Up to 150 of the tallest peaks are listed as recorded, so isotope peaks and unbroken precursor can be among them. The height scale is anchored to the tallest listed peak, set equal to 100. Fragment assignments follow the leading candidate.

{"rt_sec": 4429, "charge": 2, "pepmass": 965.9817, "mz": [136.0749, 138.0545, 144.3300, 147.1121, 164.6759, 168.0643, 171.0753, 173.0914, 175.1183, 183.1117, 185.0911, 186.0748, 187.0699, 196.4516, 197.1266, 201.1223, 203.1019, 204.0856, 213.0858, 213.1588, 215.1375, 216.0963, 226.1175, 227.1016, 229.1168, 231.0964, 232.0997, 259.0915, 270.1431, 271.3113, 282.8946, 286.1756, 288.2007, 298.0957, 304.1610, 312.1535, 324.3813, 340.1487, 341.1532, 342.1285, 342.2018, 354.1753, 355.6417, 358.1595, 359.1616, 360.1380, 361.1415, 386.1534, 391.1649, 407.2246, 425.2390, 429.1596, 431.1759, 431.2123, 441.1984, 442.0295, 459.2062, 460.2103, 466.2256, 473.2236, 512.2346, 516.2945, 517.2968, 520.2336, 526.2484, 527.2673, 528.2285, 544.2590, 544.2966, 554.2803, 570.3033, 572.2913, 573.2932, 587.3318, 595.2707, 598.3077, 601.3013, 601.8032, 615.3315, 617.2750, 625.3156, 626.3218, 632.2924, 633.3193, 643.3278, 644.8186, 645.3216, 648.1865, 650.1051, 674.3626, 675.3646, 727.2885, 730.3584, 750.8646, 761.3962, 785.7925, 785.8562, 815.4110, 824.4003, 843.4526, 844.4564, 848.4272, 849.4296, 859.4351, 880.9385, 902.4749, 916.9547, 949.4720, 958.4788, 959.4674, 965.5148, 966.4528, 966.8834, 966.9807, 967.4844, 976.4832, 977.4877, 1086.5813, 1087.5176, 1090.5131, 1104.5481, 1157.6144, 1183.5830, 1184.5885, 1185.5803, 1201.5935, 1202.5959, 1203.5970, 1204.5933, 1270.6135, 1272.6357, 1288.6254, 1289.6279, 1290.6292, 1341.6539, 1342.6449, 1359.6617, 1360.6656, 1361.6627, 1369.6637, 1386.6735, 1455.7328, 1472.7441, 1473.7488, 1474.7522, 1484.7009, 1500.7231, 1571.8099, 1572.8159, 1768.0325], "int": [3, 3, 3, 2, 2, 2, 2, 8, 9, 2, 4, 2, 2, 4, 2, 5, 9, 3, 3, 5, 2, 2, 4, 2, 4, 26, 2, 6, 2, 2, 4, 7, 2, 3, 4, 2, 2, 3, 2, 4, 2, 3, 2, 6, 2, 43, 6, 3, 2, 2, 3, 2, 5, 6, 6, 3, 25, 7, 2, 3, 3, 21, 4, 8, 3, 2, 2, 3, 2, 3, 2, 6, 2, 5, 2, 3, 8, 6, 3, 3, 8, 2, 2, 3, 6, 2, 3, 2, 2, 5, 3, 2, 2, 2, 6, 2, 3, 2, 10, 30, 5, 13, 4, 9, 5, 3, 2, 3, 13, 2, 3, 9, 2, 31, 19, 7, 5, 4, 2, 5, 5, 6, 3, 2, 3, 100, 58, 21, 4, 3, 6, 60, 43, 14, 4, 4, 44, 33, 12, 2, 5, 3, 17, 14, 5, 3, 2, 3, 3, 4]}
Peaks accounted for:
175.12,y(1)
288.20,y(2)
516.29,y(4)
587.33,y(5)
674.36,y(6)
761.40,y(7)
848.43,y(8)
976.48,y(9)
1104.55,y(10)
1201.59,y(11)
601.30,y(11)^2
1288.63,y(12)
644.82,y(12)^2
1359.66,y(13)
1472.74,y(14)
1571.81,y(15)
231.10,b(2)
360.14,b(3)
459.21,b(4)
572.29,b(5)
643.33,b(6)
730.36,b(7)
570.30,y(5)-17
958.48,y(9)-18
1087.52,y(10)-17
544.26,y(10)-17^2
1183.58,y(11)-18
1270.61,y(12)-18
1341.65,y(13)-18
1342.64,y(13)-17
1455.73,y(14)-17
213.09,b(2)-18
342.13,b(3)-18
441.20,b(4)-18
554.28,b(5)-18
625.32,b(6)-18
203.10,a(2)
431.21,a(4)
544.30,a(5)
615.33,a(6)
185.09,int SP
201.12,int EV-28
213.16,int VL
216.10,int QS
226.12,int PQ
229.12,int EV
259.09,int EE
340.15,int EEV-18
342.20,int EVL
354.18,int PQQ
358.16,int EEV
232.10,b(2)+i
359.16,int EEV+i
361.14,b(3)+i
460.21,b(4)+i
517.30,y(4)+i
573.29,b(5)+i
601.80,y(11)^2+i
626.32,b(6)-18+i
645.32,y(12)^2+i
675.36,y(6)+i
849.43,y(8)+i
977.49,y(9)+i
1184.59,y(11)-18+i
1202.60,y(11)+i
1203.60,y(11)+2i
1204.59,y(11)+3i
1289.63,y(12)+i
1290.63,y(12)+2i
1360.67,y(13)+i
1361.66,y(13)+2i
1473.75,y(14)+i
1474.75,y(14)+2i
1572.82,y(15)+i
Interpretation: TEEVLASPQQSSSAPMLR (0.99)
Modifications: none
Formula: C80H135N23O30S
Calculated mass: 1929.9466 Da
Cleavages seen: 15 of 17
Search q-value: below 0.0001
Protein match: Plectin (pleca, A0A671YRC3)
Protein positions: 1248-1265
Measured neutral mass: 1929.949 Da
Residues whose order the peaks leave open: T1-E2, P15-M16

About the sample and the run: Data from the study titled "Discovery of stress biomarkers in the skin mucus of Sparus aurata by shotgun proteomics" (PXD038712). The sample was sourced from Sparus aurata. Sample details: material: skin mucus; treatment: hypoxia. For digestion, trypsin was used. Recorded on Q Exactive.